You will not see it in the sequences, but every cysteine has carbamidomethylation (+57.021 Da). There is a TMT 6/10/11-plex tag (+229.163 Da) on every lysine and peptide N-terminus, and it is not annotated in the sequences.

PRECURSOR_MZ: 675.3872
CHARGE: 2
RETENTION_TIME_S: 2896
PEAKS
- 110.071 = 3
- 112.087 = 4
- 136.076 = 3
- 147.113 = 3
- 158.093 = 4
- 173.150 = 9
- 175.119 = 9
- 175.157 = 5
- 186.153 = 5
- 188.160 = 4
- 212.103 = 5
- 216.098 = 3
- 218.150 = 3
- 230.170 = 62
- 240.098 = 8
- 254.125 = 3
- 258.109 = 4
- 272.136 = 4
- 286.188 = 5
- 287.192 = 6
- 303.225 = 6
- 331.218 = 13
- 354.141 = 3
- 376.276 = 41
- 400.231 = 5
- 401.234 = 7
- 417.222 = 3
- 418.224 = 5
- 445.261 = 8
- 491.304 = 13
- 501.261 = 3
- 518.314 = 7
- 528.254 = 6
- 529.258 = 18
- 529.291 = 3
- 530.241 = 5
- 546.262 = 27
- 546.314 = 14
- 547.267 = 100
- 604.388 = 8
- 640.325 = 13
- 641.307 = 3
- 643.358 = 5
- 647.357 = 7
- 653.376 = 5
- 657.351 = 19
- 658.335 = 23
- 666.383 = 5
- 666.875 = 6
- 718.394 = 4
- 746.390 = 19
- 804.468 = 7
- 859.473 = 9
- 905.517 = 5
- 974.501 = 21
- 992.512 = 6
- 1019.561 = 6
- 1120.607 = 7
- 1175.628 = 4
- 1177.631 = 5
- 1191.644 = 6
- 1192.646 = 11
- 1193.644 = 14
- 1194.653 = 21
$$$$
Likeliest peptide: TNTEAIDK
Assignment confidence: 0.99
Modifications: only the fixed ones
Cleavages seen: 6 of 7
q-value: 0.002
Protein match: RNA-binding protein squid (sqd, Q08473)
Neutral mass: 1348.760 Da
Peptide ends: one end was not made by the enzyme
Order taken from the database: E4-A5
Assigned peaks: 230.170 (whole tag); 376.276 (y1+); 974.501 (b7+); 746.390 (b5+); 546.314 (b3+); 491.304 (y2+); 331.218 (b1+); 859.473 (b6+); 604.388 (y3+); 445.261 (b2+); 518.314 (a3+); 804.468 (y5+); 1019.561 (y7+); 666.875 (precursor-NH3++); 303.225 (a1+); 905.517 (y6+); 666.383 (precursor-H2O++); 718.394 (a5+)

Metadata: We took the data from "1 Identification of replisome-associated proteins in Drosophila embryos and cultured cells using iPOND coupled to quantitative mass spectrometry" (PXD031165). Taxonomy: Drosophila melanogaster. Sample details: extract: iPOND streptavidin pull-down of EdU-labelled nascent chromatin; multiplexed conditions: EdU pulse and thymidine chase replicates. The protein sample was treated with trypsin for digestion. The peptide ions were fragmented by HCD.